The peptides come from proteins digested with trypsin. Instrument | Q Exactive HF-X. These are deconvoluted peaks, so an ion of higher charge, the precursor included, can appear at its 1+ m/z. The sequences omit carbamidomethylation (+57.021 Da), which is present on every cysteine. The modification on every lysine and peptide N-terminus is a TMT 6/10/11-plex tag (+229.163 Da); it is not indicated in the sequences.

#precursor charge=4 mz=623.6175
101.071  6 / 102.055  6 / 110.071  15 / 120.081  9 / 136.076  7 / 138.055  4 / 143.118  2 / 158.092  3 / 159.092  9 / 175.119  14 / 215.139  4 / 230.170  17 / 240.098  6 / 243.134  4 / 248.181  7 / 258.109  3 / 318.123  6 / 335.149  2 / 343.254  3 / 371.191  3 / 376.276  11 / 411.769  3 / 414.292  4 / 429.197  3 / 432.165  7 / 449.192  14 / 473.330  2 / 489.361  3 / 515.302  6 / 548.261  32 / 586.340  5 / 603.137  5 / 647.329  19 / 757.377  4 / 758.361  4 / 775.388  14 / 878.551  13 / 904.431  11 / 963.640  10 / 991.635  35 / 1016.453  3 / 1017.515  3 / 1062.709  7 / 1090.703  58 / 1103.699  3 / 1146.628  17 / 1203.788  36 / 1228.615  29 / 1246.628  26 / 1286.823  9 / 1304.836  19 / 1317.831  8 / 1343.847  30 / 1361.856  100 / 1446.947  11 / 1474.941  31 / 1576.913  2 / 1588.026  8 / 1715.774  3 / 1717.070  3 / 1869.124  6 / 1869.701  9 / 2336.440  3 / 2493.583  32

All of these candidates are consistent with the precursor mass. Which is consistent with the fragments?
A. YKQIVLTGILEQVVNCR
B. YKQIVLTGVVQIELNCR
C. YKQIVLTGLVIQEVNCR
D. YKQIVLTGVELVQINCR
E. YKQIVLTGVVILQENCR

Option A: YKQIVLTGILEQVVNCR.

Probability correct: 99%
Ions assigned:
ion	m/z
imm(Q)	101.071
imm(E)	102.055
imm(Y)	136.076
y1-NH3+	158.092
y1+	175.119
internal-LT	215.139
whole tag	230.170
internal-EQ-H2O	240.098
internal-LE	243.134
internal-EQ	258.109
y2-NH3+	318.123
y2+	335.149
internal-LEQ	371.191
y3-NH3+	432.165
y3+	449.192
y4+	548.261
y5+	647.329
y6-NH3+	758.361
y6+	775.388
b3+	878.551
y7+	904.431
a4+	963.640
b4+	991.635
y8+	1017.515
a5+	1062.709
b5+	1090.703
b6+	1203.788
b7-H2O+	1286.823
b7+	1304.836
b8-H2O+	1343.847
b8+	1361.856
a9+	1446.947
b9+	1474.941
b10+	1588.026
b11+	1717.070